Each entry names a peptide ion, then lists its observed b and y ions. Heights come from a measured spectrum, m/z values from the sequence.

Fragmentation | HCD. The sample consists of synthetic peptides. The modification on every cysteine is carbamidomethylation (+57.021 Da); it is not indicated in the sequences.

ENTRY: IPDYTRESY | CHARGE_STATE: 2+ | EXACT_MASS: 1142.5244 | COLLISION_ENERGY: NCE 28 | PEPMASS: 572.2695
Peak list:
515.727 = 999 = y8(2+)
1030.448 = 240 = y8
933.395 = 210 = y7
818.368 = 110 = y6
655.305 = 50 = y5
211.144 = 30 = b2
182.081 = 20 = y1
326.171 = 10 = b3
554.257 = 10 = y4
END

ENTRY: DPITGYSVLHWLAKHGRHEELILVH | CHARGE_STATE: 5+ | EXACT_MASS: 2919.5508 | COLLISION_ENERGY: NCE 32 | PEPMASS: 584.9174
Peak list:
156.077 = 999 = y1
758.759 = 190 = y19(3+)
213.087 = 180 = b2
832.120 = 140 = y21(3+)
447.246 = 120 = y11(3+)
659.031 = 120 = y16(3+)
826.473 = 120 = y14(2+)
696.725 = 110 = y17(3+)
255.145 = 80 = y2
326.171 = 80 = b3
670.365 = 80 = y11(2+)
729.748 = 70 = y18(3+)
865.803 = 60 = y22(3+)
427.219 = 50 = b4
613.344 = 50 = y15(3+)
769.931 = 50 = y13(2+)
813.113 = 50 = y20(3+)
919.513 = 50 = y15(2+)
368.229 = 40 = y3
551.318 = 40 = y14(3+)
601.836 = 40 = y10(2+)
734.413 = 40 = y12(2+)
988.042 = 40 = y16(2+)
573.325 = 30 = y9(2+)
481.313 = 10 = y4
END

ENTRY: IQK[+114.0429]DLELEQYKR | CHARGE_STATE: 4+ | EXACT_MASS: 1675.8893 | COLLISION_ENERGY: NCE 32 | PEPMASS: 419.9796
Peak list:
594.336 = 999 = y4
723.378 = 929 = y5
466.277 = 779 = y3
175.119 = 769 = y1
418.735 = 689 = y6(2+)
836.462 = 450 = y6
303.214 = 320 = y2
597.312 = 310 = y9(2+)
242.150 = 290 = b2
483.256 = 290 = y7(2+)
362.193 = 240 = y5(2+)
599.315 = 210 = b4
539.798 = 200 = y8(2+)
965.505 = 170 = y7
300.161 = 110 = b4(2+)
297.672 = 90 = y4(2+)
542.288 = 90 = b8(2+)
1193.616 = 80 = y9
233.642 = 60 = y3(2+)
841.441 = 50 = b6
END

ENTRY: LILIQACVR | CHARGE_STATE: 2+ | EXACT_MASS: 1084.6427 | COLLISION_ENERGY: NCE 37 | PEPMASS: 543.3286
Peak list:
859.482 = 999 = y7
633.314 = 819 = y5
227.175 = 739 = b2
746.398 = 629 = y6
505.255 = 310 = y4
175.119 = 190 = y1
340.259 = 130 = b3
434.218 = 70 = y3
972.566 = 60 = y8
274.187 = 40 = y2
END